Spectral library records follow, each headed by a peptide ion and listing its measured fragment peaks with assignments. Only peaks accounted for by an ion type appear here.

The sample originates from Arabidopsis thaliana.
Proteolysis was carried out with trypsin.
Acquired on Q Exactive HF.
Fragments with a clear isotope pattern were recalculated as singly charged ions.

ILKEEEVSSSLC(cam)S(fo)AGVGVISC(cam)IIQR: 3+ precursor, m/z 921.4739
199.180 <19> [a2]
201.124 <14> [int SL]
227.176 <18> [b2]
242.187 <13> [int LK]
248.071 <12> [int SC(cam)]
259.093 <12> [int EE]
270.182 <13> [int GVI]
303.178 <83> [y2]
361.155 <15> [int SLC(cam)]
403.184 <10> [int EVSS]
416.262 <76> [y3]
484.316 <14> [b4]
487.204 <11> [int EEEV]
516.226 <30> [int KEEE]
529.348 <46> [y4]
608.327 <13> [b11^2]
613.353 <19> [b5]
689.378 <143> [y5]
742.404 <58> [b6]
776.408 <538> [y6]
809.891 <33> [b15^2]
823.447 <10> [b7-18]
841.470 <113> [b7]
887.929 <24> [b17^2]
889.492 <633> [y7]
910.481 <12> [b8-18]
915.471 <28> [precursor-18^3]
928.500 <38> [b8]
988.564 <174> [y8]
997.530 <14> [b9-18]
1045.583 <1000> [y9]
1066.542 <40> [y20-18^2]
1084.558 <18> [b10-18]
1102.546 <30> [b10]
1117.542 <11> [b21^2]
1144.651 <93> [y10]
1197.632 <18> [b11-18]
1201.673 <266> [y11]
1215.642 <19> [b11]
1272.714 <54> [y12]
1375.670 <15> [b12]
1387.738 <26> [y13]
1543.716 <19> [b14-18]
1547.758 <23> [y14]
1561.728 <12> [b14]
1590.773 <14> [a15]
1600.769 <24> [b15-18]
1618.759 <74> [b15]
1689.837 <32> [a16]
1717.832 <25> [b16]
1756.841 <20> [b17-18]
Match probability: 85%
Competing matches: ILKEEEVSSS(fo)LC(cam)SAGVGVISC(cam)IIQR, probability 5%

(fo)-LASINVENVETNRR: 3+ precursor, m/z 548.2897
159.078 <10> [int AS]
173.128 <92> [int SI-28]
175.119 <99> [y1]
183.111 <18> [int SI-18]
185.129 <12> [a2]
186.124 <39> [int NV-28]
195.112 <43> [b2-18]
201.123 <43> [int SI]
213.123 <137> [b2]
214.120 <23> [int NV]
228.134 <18> [int IN]
272.161 <42> [a3]
282.144 <144> [b3-18]
300.155 <71> [b3]
395.228 <44> [b4-18]
529.285 <12> [y4-17]
546.310 <21> [y4]
607.301 <76> [y10-17^2]
658.330 <11> [y5-17]
663.836 <24> [y11-17^2]
706.868 <29> [y12-18^2]
751.390 <28> [y13^2]
888.463 <68> [y7]
1017.510 <136> [y8]
1116.579 <157> [y9]
1230.617 <1000> [y10]
1343.703 <413> [y11]
1413.704 <35> [y12-17]
1430.735 <577> [y12]
Match probability: 85%

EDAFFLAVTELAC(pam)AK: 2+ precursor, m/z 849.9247
120.081 <446> [immonium F]
129.102 <49> [y1-18]
130.086 <26> [y1-17]
147.113 <51> [y1]
185.129 <35> [int LA]
191.118 <44> [int AF-28]
200.140 <63> [y2-18]
201.123 <28> [y2-17]
217.079 <25> [a2]
218.150 <69> [y2]
219.113 <68> [int AF]
227.067 <58> [b2-18]
233.165 <54> [int FL-28]
243.133 <24> [int EL]
245.077 <248> [b2]
246.090 <27> [int AC(pam)]
261.159 <69> [int FL]
267.149 <66> [int FF-28]
284.197 <42> [int LAV]
295.144 <95> [int FF]
298.103 <192> [b3-18]
316.114 <652> [b3]
332.196 <56> [int FLA]
334.139 <157> [int DAF]
366.181 <124> [int AFF]
392.196 <391> [y3]
408.229 <37> [int FFL]
415.220 <41> [int TELA]
435.188 <198> [a4]
445.171 <250> [b4-18]
463.181 <188> [b4]
463.237 <185> [y4]
479.265 <60> [int AFFL]
481.209 <109> [int DAFF]
582.254 <95> [a5]
592.240 <148> [b5-18]
610.251 <135> [b5]
695.340 <42> [a6]
723.332 <70> [b6]
776.362 <48> [b7-18]
788.391 <29> [y7-18]
794.370 <68> [b7]
806.408 <603> [y7]
905.476 <582> [y8]
958.495 <30> [y9-18]
976.513 <1000> [y9]
1089.598 <722> [y10]
1236.664 <547> [y11]
1383.736 <108> [y12]
1454.771 <26> [y13]
Match probability: 90%